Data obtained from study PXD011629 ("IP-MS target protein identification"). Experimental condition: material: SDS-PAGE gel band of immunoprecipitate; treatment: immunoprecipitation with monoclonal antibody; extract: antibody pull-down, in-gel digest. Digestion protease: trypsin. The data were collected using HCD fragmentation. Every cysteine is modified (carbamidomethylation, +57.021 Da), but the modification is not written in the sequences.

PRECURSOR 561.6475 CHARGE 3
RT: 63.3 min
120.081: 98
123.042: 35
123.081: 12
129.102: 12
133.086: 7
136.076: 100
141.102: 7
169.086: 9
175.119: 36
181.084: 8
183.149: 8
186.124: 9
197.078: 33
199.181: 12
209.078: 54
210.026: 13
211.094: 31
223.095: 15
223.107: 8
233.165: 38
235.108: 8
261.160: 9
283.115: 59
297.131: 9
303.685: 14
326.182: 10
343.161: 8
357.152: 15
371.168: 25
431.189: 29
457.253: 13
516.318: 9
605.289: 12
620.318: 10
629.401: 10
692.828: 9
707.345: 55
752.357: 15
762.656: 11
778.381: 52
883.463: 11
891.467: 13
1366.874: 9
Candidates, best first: {"FILIAAYLASYNPAR": "secure, 99%"}
Elemental formula: C81H123N19O20 | Error: +0.9 ppm | Matched intensity: 47% | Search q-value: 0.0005 | Protein: Origin recognition complex subunit 5 (ORC5, O43913) | Neutral mass: 1681.921 Da | Stretches of unproven order: F1-I2, L3-A6, N12-A14
Annotated peaks: 120.08 -> Imm-F, 136.08 -> Imm-Y, 175.12 -> y1, 233.17 -> a2, 235.11 -> internal-AY, 261.16 -> b2, 326.18 -> y3-NH3, 457.25 -> y4, 620.32 -> y5, 629.40 -> b6, 707.35 -> y6, 778.38 -> y7, 891.47 -> y8